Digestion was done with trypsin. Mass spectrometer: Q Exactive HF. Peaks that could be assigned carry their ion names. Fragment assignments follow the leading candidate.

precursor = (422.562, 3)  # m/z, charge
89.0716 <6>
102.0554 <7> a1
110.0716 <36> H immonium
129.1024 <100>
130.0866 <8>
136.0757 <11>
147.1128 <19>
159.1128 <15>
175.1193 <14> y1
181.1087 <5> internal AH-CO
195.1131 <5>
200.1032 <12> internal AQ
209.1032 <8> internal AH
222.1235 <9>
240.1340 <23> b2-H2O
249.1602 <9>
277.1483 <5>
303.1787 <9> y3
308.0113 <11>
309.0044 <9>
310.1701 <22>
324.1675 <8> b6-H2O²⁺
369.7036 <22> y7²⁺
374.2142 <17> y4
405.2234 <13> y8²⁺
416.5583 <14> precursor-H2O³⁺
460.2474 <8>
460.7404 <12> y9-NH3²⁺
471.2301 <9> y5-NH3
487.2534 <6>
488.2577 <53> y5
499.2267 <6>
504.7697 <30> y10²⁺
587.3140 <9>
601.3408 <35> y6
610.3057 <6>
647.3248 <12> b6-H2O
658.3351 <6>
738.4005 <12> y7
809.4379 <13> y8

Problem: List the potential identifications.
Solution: EKAQAHINAGAR, probability 0.99

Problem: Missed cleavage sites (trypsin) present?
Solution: 1 missed: after K2.

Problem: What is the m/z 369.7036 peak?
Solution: That peak, m/z 369.7036, is y7²⁺: the last 7 residues (HINAGAR), charge 2+.

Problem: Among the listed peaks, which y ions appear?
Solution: y1, y3, y4, y5, y6, y7, y8 and y10.